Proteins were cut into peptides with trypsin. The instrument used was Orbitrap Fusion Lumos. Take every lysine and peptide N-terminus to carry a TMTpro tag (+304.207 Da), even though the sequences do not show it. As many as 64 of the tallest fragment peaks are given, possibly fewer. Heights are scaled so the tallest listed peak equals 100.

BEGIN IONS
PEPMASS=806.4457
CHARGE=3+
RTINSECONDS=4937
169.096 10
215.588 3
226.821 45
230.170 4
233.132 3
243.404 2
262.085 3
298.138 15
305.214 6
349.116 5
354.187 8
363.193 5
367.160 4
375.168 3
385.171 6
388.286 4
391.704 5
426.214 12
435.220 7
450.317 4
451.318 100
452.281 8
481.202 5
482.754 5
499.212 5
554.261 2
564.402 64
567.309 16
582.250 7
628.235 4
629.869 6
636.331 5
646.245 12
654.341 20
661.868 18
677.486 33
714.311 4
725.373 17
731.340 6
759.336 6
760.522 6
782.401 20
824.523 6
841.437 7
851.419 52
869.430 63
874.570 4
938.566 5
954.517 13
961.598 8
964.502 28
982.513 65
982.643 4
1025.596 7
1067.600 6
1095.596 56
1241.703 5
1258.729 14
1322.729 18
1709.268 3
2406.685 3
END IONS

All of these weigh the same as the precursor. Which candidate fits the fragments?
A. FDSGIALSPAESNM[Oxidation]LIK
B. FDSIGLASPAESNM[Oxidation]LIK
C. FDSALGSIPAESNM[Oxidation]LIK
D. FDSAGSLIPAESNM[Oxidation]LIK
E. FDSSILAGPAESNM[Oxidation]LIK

(D)
Count the b and y ions that match: 12 for A, 12 for B, 14 for C, 16 for D and 12 for E.

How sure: 99%
Fragment ions: [(169.096, "int. PA"), (262.085, "int. NM[Oxidation]"), (298.138, "int. PAE"), (305.214, "whole tag"), (349.116, "int. SNM[Oxidation]"), (375.168, "int. NM[Oxidation]L"), (385.171, "int. PAES"), (451.318, "y(1)"), (452.281, "b(1)"), (499.212, "int. PAESN"), (564.402, "y(2)"), (567.309, "b(2)"), (629.869, "y(9)-CH4SO 2+"), (636.331, "b(3)-H2O"), (646.245, "int. PAESNM[Oxidation]"), (654.341, "b(3)"), (661.868, "y(9) 2+"), (677.486, "y(3)"), (725.373, "b(4)"), (760.522, "y(4)-CH4SO"), (782.401, "b(5)"), (824.523, "y(4)"), (841.437, "a(6)"), (851.419, "b(6)-H2O"), (869.430, "b(6)"), (874.570, "y(5)-CH4SO"), (938.566, "y(5)"), (954.517, "a(7)"), (961.598, "y(6)-CH4SO"), (964.502, "b(7)-H2O"), (982.513, "b(7)"), (1025.596, "y(6)"), (1067.600, "a(8)"), (1095.596, "b(8)"), (1258.729, "y(9)-CH4SO"), (1322.729, "y(9)")]